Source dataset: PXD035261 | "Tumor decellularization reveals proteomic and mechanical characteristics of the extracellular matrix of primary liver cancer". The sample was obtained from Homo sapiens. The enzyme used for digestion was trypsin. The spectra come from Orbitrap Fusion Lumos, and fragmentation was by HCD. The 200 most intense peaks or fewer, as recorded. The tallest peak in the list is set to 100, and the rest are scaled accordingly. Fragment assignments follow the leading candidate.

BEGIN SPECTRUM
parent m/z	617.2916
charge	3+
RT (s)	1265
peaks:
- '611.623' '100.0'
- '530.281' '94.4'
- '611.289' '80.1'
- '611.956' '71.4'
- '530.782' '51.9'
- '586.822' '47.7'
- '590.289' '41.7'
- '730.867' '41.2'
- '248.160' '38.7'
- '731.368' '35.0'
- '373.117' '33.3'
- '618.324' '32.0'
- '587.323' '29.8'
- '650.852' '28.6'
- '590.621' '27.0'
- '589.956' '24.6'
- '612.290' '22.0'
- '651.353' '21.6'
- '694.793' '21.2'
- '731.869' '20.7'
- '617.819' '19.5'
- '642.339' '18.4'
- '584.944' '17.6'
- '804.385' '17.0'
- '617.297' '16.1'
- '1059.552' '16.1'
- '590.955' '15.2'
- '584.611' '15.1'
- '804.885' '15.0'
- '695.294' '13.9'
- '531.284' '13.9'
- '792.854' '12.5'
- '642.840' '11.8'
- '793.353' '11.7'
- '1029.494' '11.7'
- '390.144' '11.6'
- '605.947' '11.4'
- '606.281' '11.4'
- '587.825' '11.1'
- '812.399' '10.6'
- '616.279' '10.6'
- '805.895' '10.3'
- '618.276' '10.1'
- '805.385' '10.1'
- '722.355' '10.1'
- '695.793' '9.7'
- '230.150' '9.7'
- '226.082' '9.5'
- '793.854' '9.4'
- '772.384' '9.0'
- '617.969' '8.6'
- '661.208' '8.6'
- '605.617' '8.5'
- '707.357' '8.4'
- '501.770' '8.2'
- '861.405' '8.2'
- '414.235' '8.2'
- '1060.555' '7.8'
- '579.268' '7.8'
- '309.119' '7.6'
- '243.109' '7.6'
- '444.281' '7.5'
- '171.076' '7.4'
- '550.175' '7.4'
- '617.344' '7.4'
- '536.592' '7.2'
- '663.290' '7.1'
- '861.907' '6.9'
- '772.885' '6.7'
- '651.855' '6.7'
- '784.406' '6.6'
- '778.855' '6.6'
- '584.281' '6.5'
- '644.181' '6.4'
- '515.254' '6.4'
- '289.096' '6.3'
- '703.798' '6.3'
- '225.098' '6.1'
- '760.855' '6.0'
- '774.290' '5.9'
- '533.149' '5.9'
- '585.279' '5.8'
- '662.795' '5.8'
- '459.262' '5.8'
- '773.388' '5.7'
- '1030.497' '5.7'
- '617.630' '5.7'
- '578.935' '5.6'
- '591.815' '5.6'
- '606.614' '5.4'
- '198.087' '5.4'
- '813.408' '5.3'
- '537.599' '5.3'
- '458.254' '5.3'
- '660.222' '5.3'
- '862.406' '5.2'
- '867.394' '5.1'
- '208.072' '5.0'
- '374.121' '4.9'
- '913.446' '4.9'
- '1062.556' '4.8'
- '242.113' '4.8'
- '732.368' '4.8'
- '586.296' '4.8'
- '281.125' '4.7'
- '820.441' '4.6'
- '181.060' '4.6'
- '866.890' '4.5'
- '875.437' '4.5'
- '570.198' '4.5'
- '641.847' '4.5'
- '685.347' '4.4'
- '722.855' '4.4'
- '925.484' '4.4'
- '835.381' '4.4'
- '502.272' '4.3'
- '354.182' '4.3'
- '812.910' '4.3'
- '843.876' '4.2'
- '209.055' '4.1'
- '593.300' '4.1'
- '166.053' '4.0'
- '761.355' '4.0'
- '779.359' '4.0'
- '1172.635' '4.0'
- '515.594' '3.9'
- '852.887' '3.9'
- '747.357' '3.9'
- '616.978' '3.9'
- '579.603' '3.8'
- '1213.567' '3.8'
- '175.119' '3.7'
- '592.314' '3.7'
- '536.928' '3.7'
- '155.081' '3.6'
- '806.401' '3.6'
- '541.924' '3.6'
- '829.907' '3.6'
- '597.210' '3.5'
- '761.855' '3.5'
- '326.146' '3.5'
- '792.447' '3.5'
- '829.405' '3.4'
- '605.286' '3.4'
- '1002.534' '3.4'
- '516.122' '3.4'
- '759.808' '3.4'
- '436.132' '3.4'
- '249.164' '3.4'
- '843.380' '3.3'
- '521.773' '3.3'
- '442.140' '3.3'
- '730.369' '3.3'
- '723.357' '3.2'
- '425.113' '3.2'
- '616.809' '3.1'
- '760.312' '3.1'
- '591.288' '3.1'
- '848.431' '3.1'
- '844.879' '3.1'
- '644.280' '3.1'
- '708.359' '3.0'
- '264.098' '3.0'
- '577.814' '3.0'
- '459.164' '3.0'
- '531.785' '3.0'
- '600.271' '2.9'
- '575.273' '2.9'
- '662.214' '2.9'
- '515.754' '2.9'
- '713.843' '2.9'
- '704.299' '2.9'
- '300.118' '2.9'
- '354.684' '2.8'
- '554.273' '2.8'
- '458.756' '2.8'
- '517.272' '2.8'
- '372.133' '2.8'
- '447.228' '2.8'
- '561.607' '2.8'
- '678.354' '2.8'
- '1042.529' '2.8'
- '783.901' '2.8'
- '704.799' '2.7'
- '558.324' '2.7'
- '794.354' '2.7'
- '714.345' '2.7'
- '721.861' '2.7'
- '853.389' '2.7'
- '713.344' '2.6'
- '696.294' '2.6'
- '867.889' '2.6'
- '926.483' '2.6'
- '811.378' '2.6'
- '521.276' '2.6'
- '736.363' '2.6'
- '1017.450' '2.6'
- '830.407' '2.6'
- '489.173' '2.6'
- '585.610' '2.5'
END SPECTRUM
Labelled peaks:
248.160: y2
444.281: y4
558.324: y5
458.254: y8++
1002.534: y9
501.770: y9++
1059.552: y10
530.281: y10++
1172.635: y11
586.822: y11++
650.852: y12++
730.867: y13++
804.385: y14++
536.592: y14+++
861.405: y15++
243.109: b2
390.144: b3
550.175: b4
703.798: b12++
230.150: y2-H2O
1042.529: y10-NH3
521.276: y10-H2O++
521.773: y10-NH3++
577.814: y11-H2O++
641.847: y12-H2O++
642.339: y12-NH3++
721.861: y13-H2O++
722.355: y13-NH3++
772.384: y14-CH4SO++
829.405: y15-CH4SO++
852.887: y15-NH3++
225.098: b2-H2O
226.082: b2-NH3
326.146: b3-CH4SO
372.133: b3-H2O
373.117: b3-NH3
533.149: b4-NH3
660.222: b5-H2O
661.208: b5-NH3
774.290: b6-NH3
694.793: b12-H2O++
792.854: b14-H2O++
843.380: b15-H2O++
843.876: b15-NH3++
611.289: p-H2O+++
611.623: p-NH3+++
617.297: p+++
289.096: internal C(cam)Q
436.132: internal M(ox)C(cam)Q
249.164: y2 iso1
374.121: b3-NH3 iso1
458.756: y8++ iso1
502.272: y9++ iso1
530.782: y10++ iso1
531.284: y10++ iso2
531.785: y10++ iso3
536.928: y14+++ iso1
587.323: y11++ iso1
587.825: y11++ iso2
611.956: p-NH3+++ iso1
612.290: p-NH3+++ iso2
617.630: p+++ iso1
617.969: p+++ iso2
642.840: y12-NH3++ iso1
651.353: y12++ iso1
651.855: y12++ iso2
662.214: b5-NH3 iso1
695.294: b12-H2O++ iso1
695.793: b12-H2O++ iso2
696.294: b12-H2O++ iso3
704.299: b12++ iso1
704.799: b12++ iso2
722.855: y13-NH3++ iso1
723.357: y13-NH3++ iso2
731.368: y13++ iso1
731.869: y13++ iso2
732.368: y13++ iso3
772.885: y14-CH4SO++ iso1
773.388: y14-CH4SO++ iso2
793.353: b14-H2O++ iso1
793.854: b14-H2O++ iso2
794.354: b14-H2O++ iso3
804.885: y14++ iso1
805.385: y14++ iso2
829.907: y15-CH4SO++ iso1
830.407: y15-CH4SO++ iso2
853.389: y15-NH3++ iso1
861.907: y15++ iso1
862.406: y15++ iso2
1060.555: y10 iso1
Leading candidate: QNM(ox)C(cam)QIGSSNRNPVTK, probability 0.99
PTMs: oxidation on M3 and carbamidomethylation on C4 | Theoretical neutral mass: 1848.8571 Da | Mass error: -2.2 ppm | Backbone bonds with an ion: 11 of 15 | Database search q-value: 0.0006 | Species: Homo sapiens | Specificity: one end was not made by the enzyme | Residues the ladder does not order: S9-R11, P13-V14, T15-K16